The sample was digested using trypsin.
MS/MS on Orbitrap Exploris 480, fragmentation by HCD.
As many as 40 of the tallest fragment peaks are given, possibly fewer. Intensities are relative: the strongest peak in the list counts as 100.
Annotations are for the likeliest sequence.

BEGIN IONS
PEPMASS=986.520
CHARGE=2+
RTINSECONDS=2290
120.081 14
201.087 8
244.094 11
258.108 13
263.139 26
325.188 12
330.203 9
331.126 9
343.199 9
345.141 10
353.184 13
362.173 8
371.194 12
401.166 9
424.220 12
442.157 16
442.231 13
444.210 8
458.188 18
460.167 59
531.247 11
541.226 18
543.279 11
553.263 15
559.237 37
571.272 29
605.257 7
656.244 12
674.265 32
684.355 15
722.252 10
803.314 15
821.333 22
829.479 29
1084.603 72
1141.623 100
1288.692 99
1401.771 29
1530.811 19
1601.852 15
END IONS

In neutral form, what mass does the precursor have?
With 1.00728 as the proton mass, (m/z − 1.00728) × 2 = 1971.025 Da.

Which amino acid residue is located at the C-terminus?
That is arginine (R).

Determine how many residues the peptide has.
19 residues long.

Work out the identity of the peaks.
1141.623 (y11), 1288.692 (y12), 1084.603 (y10), 571.272 (b6), 829.479 (y7), 1401.771 (y13), 1530.811 (y14), 553.263 (b6-H2O), 1601.852 (y15), 684.355 (b7), 120.081 (F immonium), 442.231 (b5), 353.184 (b4-H2O), 258.108 (b3), 371.194 (b4), 424.220 (b5-H2O), 543.279 (a6), 343.199 (a4), 201.087 (b2)

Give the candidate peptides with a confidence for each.
EAGIAEIFGPGTPTTEIIR
Confidence in the match: 0.90

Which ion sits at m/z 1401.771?
What appears at m/z 1401.771 is y13, namely the last 13 residues (IFGPGTPTTEIIR), charge 1+.

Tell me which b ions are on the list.
b2, b3, b4, b5, b6 and b7.